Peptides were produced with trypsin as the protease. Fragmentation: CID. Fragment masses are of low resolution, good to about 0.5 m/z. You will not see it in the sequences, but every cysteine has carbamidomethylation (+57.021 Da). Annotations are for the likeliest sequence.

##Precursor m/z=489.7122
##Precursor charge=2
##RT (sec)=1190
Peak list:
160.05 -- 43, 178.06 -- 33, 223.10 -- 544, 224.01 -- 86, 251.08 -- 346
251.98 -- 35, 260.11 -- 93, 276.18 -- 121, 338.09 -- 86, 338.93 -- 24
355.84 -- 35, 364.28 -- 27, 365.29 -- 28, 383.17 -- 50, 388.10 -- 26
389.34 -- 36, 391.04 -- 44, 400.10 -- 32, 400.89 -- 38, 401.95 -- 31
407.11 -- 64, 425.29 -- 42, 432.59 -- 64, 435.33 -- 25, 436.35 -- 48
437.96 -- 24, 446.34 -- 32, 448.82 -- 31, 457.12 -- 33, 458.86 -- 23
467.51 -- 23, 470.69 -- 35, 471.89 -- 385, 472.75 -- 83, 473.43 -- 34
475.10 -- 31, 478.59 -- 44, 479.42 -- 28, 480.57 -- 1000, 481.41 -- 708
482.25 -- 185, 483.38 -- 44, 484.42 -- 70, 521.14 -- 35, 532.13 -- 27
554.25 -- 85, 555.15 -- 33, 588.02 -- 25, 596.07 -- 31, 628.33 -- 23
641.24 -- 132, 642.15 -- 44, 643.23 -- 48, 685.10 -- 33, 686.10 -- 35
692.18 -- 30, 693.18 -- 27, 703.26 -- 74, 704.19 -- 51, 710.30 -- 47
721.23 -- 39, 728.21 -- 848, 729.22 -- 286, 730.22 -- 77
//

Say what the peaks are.
a2 at 223.10, b2 at 251.08, y2 at 276.18, b3 at 338.09, b4-H2O at 407.11, p-H2O++ at 480.57, y4 at 554.25, y4 13C at 555.15, y5 at 641.24, y5 13C at 642.15, b6 at 703.26, y6-H2O at 710.30, y6 at 728.21, y6 13C at 729.22

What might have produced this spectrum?
1. SYSSYDTR - 99%

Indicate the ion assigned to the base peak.
m/z 480.57 is due to p-H2O++, that is, the whole peptide after loss of water.

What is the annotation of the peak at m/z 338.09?
That's b3 at m/z 338.09, in other words the first 3 residues (SYS), charge 1+.

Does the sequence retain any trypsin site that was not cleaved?
No.